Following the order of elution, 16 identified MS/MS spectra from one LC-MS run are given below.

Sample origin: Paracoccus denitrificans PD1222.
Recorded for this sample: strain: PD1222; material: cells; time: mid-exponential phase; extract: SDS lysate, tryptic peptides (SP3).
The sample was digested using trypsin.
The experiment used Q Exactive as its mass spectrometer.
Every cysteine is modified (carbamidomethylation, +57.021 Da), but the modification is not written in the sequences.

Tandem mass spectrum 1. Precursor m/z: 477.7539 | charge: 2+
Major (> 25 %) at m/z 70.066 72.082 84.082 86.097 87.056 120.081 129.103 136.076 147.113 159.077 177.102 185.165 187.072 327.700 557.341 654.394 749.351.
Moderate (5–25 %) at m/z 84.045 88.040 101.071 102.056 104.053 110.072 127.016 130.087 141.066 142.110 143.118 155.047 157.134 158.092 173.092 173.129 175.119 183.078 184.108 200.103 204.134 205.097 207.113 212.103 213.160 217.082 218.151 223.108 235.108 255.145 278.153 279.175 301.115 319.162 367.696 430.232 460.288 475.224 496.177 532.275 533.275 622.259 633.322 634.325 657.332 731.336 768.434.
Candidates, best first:
  GENPPTALR 99%
Backbone bonds with an ion: 5 of 8
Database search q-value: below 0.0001
Ion assignments: 175.12 (y1) | 460.29 (y4) | 557.34 (y5) | 279.18 (y5^2+) | 654.39 (y6) | 327.70 (y6^2+) | 768.43 (y7) | 187.07 (b2) | 301.12 (b3) | 158.09 (y1-NH3) | 159.08 (a2) | 70.07 (Imm-P) | 84.05 (Imm-E-H2O) | 86.10 (Imm-L/I) | 87.06 (Imm-N) | 102.06 (Imm-E)

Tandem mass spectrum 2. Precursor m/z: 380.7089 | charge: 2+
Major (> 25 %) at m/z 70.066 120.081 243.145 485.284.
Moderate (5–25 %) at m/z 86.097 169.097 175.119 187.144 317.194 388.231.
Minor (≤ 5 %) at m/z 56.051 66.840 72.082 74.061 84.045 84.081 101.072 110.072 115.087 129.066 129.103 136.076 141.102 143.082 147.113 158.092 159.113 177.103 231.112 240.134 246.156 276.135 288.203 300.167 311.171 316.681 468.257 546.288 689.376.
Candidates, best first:
  AGFPAAAR 99%
Backbone bonds with an ion: 7 of 7
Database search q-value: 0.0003
Ion assignments: 175.12 (y1) | 246.16 (y2) | 317.19 (y3) | 388.23 (y4) | 485.28 (y5) | 243.15 (y5^2+) | 316.68 (y6^2+) | 689.38 (y7) | 129.07 (b2) | 276.14 (b3) | 158.09 (y1-NH3) | 300.17 (y3-NH3) | 468.26 (y5-NH3) | 101.07 (a2) | 115.09 (int(AA-CO)) | 141.10 (int(PA-CO)) | 143.08 (int(AA)) | 169.10 (int(PA)) | 240.13 (int(PAA)) | 311.17 (int(PAAA)) | 70.07 (Imm-P) | 120.08 (Imm-F)

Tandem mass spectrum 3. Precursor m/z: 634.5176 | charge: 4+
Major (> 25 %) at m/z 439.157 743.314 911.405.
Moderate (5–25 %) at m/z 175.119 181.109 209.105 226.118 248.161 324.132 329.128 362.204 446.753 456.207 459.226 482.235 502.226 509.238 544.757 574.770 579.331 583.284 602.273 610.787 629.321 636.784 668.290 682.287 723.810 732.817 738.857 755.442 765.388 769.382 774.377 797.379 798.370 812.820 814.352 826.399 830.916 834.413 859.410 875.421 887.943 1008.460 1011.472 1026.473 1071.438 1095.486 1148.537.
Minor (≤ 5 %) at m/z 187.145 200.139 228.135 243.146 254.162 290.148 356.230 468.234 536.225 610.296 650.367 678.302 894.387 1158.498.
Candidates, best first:
  HADDPRPLDADCTCPACTGYSR 99%
Backbone bonds with an ion: 14 of 21
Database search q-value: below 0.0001
Ion assignments: 175.12 (y1) | 482.24 (y4) | 583.28 (y5) | 743.31 (y6) | 814.35 (y7) | 911.41 (y8) | 456.21 (y8^2+) | 1071.44 (y9) | 536.23 (y9^2+) | 209.11 (b2) | 324.13 (b3) | 439.16 (b4) | 509.24 (b9^2+) | 544.76 (b10^2+) | 602.27 (b11^2+) | 682.29 (b12^2+) | 732.82 (b13^2+) | 812.82 (b14^2+) | 894.39 (y8-NH3) | 723.81 (b13-H2O^2+) | 181.11 (a2) | 254.16 (int(PR)) | 329.13 (int(CPA)) | 650.37 (int(PRPLDA))

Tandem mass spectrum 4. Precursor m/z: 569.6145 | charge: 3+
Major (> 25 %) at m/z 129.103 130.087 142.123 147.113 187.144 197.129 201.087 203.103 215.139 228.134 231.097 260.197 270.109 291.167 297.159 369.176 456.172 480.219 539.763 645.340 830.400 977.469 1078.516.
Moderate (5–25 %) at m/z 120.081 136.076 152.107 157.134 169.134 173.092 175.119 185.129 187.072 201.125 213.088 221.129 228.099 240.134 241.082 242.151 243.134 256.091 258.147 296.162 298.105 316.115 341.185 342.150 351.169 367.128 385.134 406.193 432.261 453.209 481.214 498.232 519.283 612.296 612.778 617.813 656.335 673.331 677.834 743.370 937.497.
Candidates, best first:
  LTEEGVTFSSHIDGSK 99%
Backbone bonds with an ion: 11 of 15
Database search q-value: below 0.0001
Ion assignments: 147.11 (y1) | 291.17 (y3) | 406.19 (y4) | 519.28 (y5) | 656.34 (y6) | 743.37 (y7) | 830.40 (y8) | 977.47 (y9) | 1078.52 (y10) | 539.76 (y10^2+) | 617.81 (y12^2+) | 215.14 (b2) | 129.10 (y1-H2O) | 130.09 (y1-NH3) | 673.33 (y13-H2O^2+) | 197.13 (b2-H2O) | 187.14 (a2) | 240.13 (int(GVT-H2O)) | 258.15 (int(GVT)) | 298.11 (int(EEG-H2O)) | 316.12 (int(EEG)) | 453.21 (int(SHID)) | 120.08 (Imm-F)

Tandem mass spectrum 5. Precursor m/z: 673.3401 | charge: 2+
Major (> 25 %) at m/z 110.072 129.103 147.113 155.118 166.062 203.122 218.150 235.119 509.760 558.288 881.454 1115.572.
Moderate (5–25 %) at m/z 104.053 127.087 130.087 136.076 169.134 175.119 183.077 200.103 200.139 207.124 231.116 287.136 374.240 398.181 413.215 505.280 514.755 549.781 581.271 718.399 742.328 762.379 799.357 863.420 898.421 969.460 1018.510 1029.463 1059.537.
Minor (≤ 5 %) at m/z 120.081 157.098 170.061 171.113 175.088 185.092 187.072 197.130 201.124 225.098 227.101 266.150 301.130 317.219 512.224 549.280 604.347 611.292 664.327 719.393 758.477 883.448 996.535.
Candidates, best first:
  VMPHYNVMGVAK 99%
Backbone bonds with an ion: 10 of 11
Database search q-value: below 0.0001
Ion assignments: 147.11 (y1) | 218.15 (y2) | 317.22 (y3) | 374.24 (y4) | 505.28 (y5) | 604.35 (y6) | 718.40 (y7) | 881.45 (y8) | 1018.51 (y9) | 509.76 (y9^2+) | 1115.57 (y10) | 558.29 (y10^2+) | 231.12 (b2) | 742.33 (b6) | 1029.46 (b9) | 129.10 (y1-H2O) | 130.09 (y1-NH3) | 200.14 (y2-H2O) | 201.12 (y2-NH3) | 203.12 (a2) | 157.10 (int(GV)) | 171.11 (int(VA)) | 207.12 (int(PH-CO)) | 235.12 (int(PH)) | 301.13 (int(HY)) | 398.18 (int(PHY)) | 512.22 (int(PHYN)) | 611.29 (int(PHYNV)) | 104.05 (Imm-M) | 110.07 (Imm-H) | 136.08 (Imm-Y)

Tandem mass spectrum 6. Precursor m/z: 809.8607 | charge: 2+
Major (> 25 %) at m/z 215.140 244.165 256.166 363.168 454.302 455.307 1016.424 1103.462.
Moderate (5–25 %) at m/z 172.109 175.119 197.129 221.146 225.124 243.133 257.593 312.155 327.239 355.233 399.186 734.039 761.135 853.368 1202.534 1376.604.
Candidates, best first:
  EISSVSYCGDFQAR 90%
Backbone bonds with an ion: 6 of 13
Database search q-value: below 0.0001
Ion assignments: 175.12 (y1) | 853.37 (y7) | 1016.42 (y8) | 1103.46 (y9) | 1202.53 (y10) | 1376.60 (y12) | 243.13 (b2) | 225.12 (b2-H2O) | 312.16 (b3-H2O) | 399.19 (b4-H2O) | 215.14 (a2)

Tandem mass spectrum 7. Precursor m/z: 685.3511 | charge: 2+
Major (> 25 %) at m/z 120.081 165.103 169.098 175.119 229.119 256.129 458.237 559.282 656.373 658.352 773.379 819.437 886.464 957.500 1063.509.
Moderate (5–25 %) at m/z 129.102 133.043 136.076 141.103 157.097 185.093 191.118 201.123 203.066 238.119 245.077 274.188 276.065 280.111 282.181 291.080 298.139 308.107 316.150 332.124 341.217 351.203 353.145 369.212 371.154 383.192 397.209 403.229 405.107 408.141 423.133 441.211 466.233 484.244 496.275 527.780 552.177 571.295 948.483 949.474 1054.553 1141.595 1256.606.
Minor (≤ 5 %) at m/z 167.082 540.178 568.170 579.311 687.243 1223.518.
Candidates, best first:
  IDSPALDVTPADR 99%
Backbone bonds with an ion: 10 of 12
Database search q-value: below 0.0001
Ion assignments: 175.12 (y1) | 458.24 (y4) | 559.28 (y5) | 658.35 (y6) | 773.38 (y7) | 886.46 (y8) | 957.50 (y9) | 1054.55 (y10) | 527.78 (y10^2+) | 1141.60 (y11) | 571.30 (y11^2+) | 1256.61 (y12) | 229.12 (b2) | 316.15 (b3) | 484.24 (b5) | 441.21 (y4-NH3) | 298.14 (b3-H2O) | 466.23 (b5-H2O) | 579.31 (b6-H2O) | 201.12 (a2) | 141.10 (int(PA-CO)) | 157.10 (int(SP-CO)) | 167.08 (int(SP-H2O)) | 169.10 (int(PA)) | 185.09 (int(SP)) | 203.07 (int(DS)) | 238.12 (int(SPA-H2O)) | 256.13 (int(SPA)) | 282.18 (int(PAL)) | 369.21 (int(SPAL)) | 371.15 (int(DSPA)) | 397.21 (int(PALD)) | 496.28 (int(PALDV))
Another precursor seems to contribute: FCDEYPGVEVR, charge 2, m/z 685.81; its peaks: 274.19 (y2) | 308.11 (b2) | 403.23 (y3) | 423.13 (b3) | 552.18 (b4) | 656.37 (y6) | 819.44 (y7) | 948.48 (y8) | 1063.51 (y9)

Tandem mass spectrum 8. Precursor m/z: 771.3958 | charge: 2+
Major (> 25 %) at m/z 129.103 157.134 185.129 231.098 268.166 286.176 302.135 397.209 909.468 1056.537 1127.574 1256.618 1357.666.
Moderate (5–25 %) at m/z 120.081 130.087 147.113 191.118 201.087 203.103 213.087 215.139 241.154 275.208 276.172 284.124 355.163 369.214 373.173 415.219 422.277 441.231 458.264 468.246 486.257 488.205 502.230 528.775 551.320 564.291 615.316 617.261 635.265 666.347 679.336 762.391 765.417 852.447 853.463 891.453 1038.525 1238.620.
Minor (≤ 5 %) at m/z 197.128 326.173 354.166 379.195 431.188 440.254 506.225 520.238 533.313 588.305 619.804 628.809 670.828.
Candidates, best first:
  ALTEAFGSVDEFKK 99%
Backbone bonds with an ion: 12 of 13
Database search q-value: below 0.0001
Ion assignments: 147.11 (y1) | 275.21 (y2) | 422.28 (y3) | 551.32 (y4) | 666.35 (y5) | 765.42 (y6) | 852.45 (y7) | 909.47 (y8) | 1056.54 (y9) | 528.78 (y9^2+) | 1127.57 (y10) | 564.29 (y10^2+) | 1256.62 (y11) | 628.81 (y11^2+) | 1357.67 (y12) | 679.34 (y12^2+) | 185.13 (b2) | 286.18 (b3) | 415.22 (b4) | 486.26 (b5) | 129.10 (y1-H2O) | 130.09 (y1-NH3) | 533.31 (y4-H2O) | 891.45 (y8-H2O) | 1038.53 (y9-H2O) | 619.80 (y11-H2O^2+) | 670.83 (y12-NH3^2+) | 268.17 (b3-H2O) | 397.21 (b4-H2O) | 468.25 (b5-H2O) | 615.32 (b6-H2O) | 157.13 (a2) | 458.26 (a5) | 762.39 (p-H2O^2+) | 197.13 (int(LT-H2O)) | 201.09 (int(EA)) | 203.10 (int(TE-CO)) | 213.09 (int(TE-H2O)) | 215.14 (int(LT)) | 231.10 (int(TE)) | 276.17 (int(FK)) | 284.12 (int(TEA-H2O)) | 302.14 (int(TEA)) | 520.24 (int(DEFK)) | 120.08 (Imm-F)

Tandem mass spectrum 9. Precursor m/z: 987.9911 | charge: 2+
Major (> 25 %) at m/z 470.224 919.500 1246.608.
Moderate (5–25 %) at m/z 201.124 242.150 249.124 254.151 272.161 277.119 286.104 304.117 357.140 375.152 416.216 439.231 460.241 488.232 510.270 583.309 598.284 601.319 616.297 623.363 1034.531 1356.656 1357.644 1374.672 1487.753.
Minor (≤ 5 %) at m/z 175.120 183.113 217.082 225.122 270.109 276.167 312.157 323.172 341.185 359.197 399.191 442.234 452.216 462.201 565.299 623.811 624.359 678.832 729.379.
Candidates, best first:
  LSESAIQPDDPAQIAYTR 99%
Backbone bonds with an ion: 10 of 17
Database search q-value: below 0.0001
Ion assignments: 175.12 (y1) | 276.17 (y2) | 439.23 (y3) | 510.27 (y4) | 919.50 (y8) | 1034.53 (y9) | 1246.61 (y11) | 623.81 (y11^2+) | 1374.67 (y12) | 1487.75 (y13) | 201.12 (b2) | 488.23 (b5) | 601.32 (b6) | 729.38 (b7) | 1356.66 (y12-H2O) | 1357.64 (y12-NH3) | 678.83 (y12-H2O^2+) | 183.11 (b2-H2O) | 312.16 (b3-H2O) | 399.19 (b4-H2O) | 470.22 (b5-H2O) | 583.31 (b6-H2O) | 460.24 (a5) | 217.08 (int(SE)) | 242.15 (int(IQ)) | 254.15 (int(SAI-H2O)) | 272.16 (int(SAI)) | 286.10 (int(SES-H2O)) | 304.12 (int(SES)) | 375.15 (int(SESA))

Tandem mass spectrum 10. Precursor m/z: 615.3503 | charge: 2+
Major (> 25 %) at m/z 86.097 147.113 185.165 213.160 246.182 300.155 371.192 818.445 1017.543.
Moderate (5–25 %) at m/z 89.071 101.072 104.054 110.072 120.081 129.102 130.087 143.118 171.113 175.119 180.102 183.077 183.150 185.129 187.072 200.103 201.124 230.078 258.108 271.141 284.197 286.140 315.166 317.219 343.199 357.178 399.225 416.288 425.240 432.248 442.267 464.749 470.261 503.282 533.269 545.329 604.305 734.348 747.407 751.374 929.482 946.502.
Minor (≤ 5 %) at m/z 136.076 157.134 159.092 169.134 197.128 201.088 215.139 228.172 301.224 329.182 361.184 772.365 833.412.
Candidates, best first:
  LVAQAMAEGIVK 99%
Backbone bonds with an ion: 8 of 11
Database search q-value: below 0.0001
Ion assignments: 147.11 (y1) | 246.18 (y2) | 416.29 (y4) | 545.33 (y5) | 747.41 (y7) | 818.45 (y8) | 946.50 (y9) | 1017.54 (y10) | 213.16 (b2) | 284.20 (b3) | 129.10 (y1-H2O) | 130.09 (y1-NH3) | 228.17 (y2-H2O) | 929.48 (y9-NH3) | 464.75 (y9-H2O^2+) | 185.17 (a2) | 143.12 (int(VA-CO)) | 171.11 (int(VA)) | 183.08 (int(AE-H2O)) | 187.07 (int(EG)) | 200.10 (int(AQ)) | 201.09 (int(AE)) | 258.11 (int(AEG)) | 271.14 (int(AQA)) | 300.16 (int(EGI)) | 371.19 (int(AEGI)) | 399.23 (int(EGIV)) | 86.10 (Imm-L/I) | 101.07 (Imm-Q) | 104.05 (Imm-M)
Another precursor seems to contribute: GGDIVGEHDVIFATAGER, charge 3, m/z 614.97; its peaks: 175.12 (y1) | 230.08 (b3) | 361.18 (y3) | 533.27 (y5) | 604.31 (y6) | 751.37 (y7)

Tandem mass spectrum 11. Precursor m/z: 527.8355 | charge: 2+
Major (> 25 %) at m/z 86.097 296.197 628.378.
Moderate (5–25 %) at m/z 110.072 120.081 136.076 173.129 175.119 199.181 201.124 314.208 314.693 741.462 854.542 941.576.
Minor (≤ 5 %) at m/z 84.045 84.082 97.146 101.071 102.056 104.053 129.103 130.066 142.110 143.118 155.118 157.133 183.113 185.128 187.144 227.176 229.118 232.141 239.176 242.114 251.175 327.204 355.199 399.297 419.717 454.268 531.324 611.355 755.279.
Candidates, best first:
  LSLLPSGIVR 99%
Backbone bonds with an ion: 6 of 9
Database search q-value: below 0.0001
Ion assignments: 175.12 (y1) | 531.32 (y5) | 628.38 (y6) | 314.69 (y6^2+) | 741.46 (y7) | 854.54 (y8) | 941.58 (y9) | 201.12 (b2) | 314.21 (b3) | 611.36 (y6-NH3) | 183.11 (b2-H2O) | 296.20 (b3-H2O) | 173.13 (a2) | 199.18 (int(LL-CO)) | 227.18 (int(LL)) | 242.11 (int(PSG)) | 355.20 (int(LPSG)) | 454.27 (int(PSGIV)) | 86.10 (Imm-L/I)

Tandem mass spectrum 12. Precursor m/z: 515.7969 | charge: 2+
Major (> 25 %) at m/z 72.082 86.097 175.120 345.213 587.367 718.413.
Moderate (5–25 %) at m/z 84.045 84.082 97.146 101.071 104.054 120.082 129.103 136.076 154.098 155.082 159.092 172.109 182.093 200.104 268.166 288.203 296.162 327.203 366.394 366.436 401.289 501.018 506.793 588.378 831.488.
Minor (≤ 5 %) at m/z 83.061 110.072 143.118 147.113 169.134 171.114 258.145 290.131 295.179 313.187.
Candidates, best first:
  QALMWLLR 99%
Backbone bonds with an ion: 6 of 7
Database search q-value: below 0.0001
Ion assignments: 175.12 (y1) | 288.20 (y2) | 401.29 (y3) | 587.37 (y4) | 718.41 (y5) | 831.49 (y6) | 200.10 (b2) | 313.19 (b3) | 182.09 (b2-H2O) | 295.18 (b3-H2O) | 296.16 (b3-NH3) | 101.07 (a1) | 172.11 (a2) | 506.79 (p-H2O^2+) | 84.05 (Imm-Q-NH3) | 86.10 (Imm-L/I) | 104.05 (Imm-M) | 159.09 (Imm-W)

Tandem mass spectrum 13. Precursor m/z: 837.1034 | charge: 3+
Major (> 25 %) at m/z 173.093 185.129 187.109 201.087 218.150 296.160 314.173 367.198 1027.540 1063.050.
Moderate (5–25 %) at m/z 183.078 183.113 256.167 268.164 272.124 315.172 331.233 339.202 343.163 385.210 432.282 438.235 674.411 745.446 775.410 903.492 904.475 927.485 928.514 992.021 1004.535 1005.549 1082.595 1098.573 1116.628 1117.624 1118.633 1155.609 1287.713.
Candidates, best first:
  EALAAAESAAREYGFNLAELTIAK 90%
Backbone bonds with an ion: 11 of 23
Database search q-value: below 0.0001
Ion assignments: 218.15 (y2) | 331.23 (y3) | 432.28 (y4) | 674.41 (y6) | 745.45 (y7) | 927.49 (y17^2+) | 992.02 (y18^2+) | 1027.54 (y19^2+) | 1063.05 (y20^2+) | 1098.57 (y21^2+) | 201.09 (b2) | 314.17 (b3) | 385.21 (b4) | 183.08 (b2-H2O) | 296.16 (b3-H2O) | 367.20 (b4-H2O) | 438.24 (b5-H2O) | 173.09 (a2) | 185.13 (int(AL)) | 256.17 (int(ALA)) | 272.12 (int(AAE)) | 343.16 (int(AAAE))

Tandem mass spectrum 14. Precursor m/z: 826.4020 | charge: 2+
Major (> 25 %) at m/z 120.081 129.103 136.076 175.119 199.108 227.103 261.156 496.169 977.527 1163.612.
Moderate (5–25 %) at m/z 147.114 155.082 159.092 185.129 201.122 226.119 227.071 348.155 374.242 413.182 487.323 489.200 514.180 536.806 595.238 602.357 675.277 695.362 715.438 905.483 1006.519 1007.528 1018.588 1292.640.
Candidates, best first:
  FDPEWFDLDLINK 99%
Backbone bonds with an ion: 10 of 12
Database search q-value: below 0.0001
Ion assignments: 147.11 (y1) | 261.16 (y2) | 374.24 (y3) | 487.32 (y4) | 602.36 (y5) | 715.44 (y6) | 977.53 (y8) | 1163.61 (y9) | 1292.64 (y10) | 695.36 (y11^2+) | 489.20 (b4) | 675.28 (b5) | 129.10 (y1-H2O) | 413.18 (int(PEW)) | 120.08 (Imm-F) | 159.09 (Imm-W)

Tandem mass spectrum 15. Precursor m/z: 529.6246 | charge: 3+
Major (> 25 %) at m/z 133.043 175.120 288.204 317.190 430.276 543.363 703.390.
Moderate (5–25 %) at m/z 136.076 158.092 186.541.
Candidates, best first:
  LPMMAGLGLCLLAAR 90%
Backbone bonds with an ion: 5 of 14
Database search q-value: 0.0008
Ion assignments: 175.12 (y1) | 317.19 (y3) | 430.28 (y4) | 543.36 (y5) | 703.39 (y6) | 158.09 (y1-NH3) | 133.04 (Imm-C(cam))

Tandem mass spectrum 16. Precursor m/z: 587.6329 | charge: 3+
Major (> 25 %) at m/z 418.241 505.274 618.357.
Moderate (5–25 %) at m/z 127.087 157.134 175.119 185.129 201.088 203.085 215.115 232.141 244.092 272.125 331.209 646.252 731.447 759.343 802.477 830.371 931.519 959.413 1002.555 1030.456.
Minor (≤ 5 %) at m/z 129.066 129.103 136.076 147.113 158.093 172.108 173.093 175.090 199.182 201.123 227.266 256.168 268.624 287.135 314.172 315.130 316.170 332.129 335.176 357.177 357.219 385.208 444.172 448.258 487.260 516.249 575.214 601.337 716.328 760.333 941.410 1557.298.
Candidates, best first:
  AGDAEMALAEALLSSVGR 99%
Backbone bonds with an ion: 16 of 17
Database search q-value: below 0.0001
Ion assignments: 175.12 (y1) | 232.14 (y2) | 331.21 (y3) | 418.24 (y4) | 505.27 (y5) | 618.36 (y6) | 731.45 (y7) | 802.48 (y8) | 931.52 (y9) | 1002.56 (y10) | 129.07 (b2) | 244.09 (b3) | 315.13 (b4) | 444.17 (b5) | 575.21 (b6) | 646.25 (b7) | 759.34 (b8) | 830.37 (b9) | 959.41 (b10) | 1030.46 (b11) | 158.09 (y1-NH3) | 215.12 (y2-NH3) | 487.26 (y5-H2O) | 601.34 (y6-NH3) | 357.22 (y7-H2O^2+) | 941.41 (b10-H2O) | 287.14 (a4) | 157.13 (int(AL-CO)) | 173.09 (int(AE-CO)) | 175.09 (int(MA-CO)) | 185.13 (int(AL)) | 201.09 (int(AE)) | 201.12 (int(LS)) | 203.09 (int(MA)) | 256.17 (int(ALA)) | 272.13 (int(AEA)) | 314.17 (int(LAE)) | 316.17 (int(MAL)) | 332.13 (int(AEM)) | 385.21 (int(ALAE))